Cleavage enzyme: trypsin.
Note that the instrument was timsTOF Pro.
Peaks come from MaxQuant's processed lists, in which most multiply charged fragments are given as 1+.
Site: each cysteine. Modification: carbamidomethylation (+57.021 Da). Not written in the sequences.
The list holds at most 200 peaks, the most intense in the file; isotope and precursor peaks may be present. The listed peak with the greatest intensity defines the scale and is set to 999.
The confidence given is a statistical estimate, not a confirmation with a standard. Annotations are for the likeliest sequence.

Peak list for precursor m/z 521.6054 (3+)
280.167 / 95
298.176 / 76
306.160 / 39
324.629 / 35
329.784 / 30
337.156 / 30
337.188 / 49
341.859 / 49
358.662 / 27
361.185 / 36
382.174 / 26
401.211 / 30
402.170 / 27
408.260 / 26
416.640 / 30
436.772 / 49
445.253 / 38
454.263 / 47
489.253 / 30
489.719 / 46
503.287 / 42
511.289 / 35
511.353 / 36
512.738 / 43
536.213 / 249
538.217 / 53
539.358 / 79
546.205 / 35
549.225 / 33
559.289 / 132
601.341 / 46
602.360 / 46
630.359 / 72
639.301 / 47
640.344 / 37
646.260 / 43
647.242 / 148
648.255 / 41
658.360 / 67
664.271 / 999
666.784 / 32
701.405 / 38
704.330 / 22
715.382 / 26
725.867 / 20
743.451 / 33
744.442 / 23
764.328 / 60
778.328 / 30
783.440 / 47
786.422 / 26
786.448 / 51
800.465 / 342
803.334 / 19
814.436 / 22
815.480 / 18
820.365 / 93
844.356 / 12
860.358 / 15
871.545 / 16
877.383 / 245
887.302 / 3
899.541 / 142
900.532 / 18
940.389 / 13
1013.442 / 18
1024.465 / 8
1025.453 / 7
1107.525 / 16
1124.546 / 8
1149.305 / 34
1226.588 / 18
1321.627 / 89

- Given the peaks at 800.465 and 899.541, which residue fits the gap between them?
  Gap: 99.076 | Match: valine (V) | Residue mass: 99.068

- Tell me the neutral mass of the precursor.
  Applying (m/z − 1.00728) × 3 yields 1561.794 Da.

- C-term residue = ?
  Arginine, i.e. R.

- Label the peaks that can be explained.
  306.160 y2 +MR | 536.213 y4 +DD | 664.271 y5 +Q | 382.174 y6^2 +V | 820.365 y7 +G | 877.383 y8 +G | 1024.465 y9 +F | 512.738 y9^2 | 1321.627 y12 +PTV | 539.358 b5 | 743.451 b7 +FG | 800.465 b8 +G | 899.541 b9 +V | 646.260 y5-H2O | 647.242 y5-NH3 | 803.334 y7-NH3 | 402.170 y7-NH3^2 | 860.358 y8-NH3 | 783.440 b8-NH3 | 871.545 a9 | 280.167 internal PTV-H2O | 298.176 internal PTV | 559.289 internal PTVFGG

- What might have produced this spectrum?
  IKPTVFGGVQDDMR
Conf.: secure
Other contenders: none

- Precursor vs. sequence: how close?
  With a calculated m/z of 521.6047, the error comes to +1.3 ppm.

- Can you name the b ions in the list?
  b5, b7, b8 and b9.

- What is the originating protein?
  Aldehyde dehydrogenase X, mitochondrial (ALDH1B1, P30837), residues 398 to 411.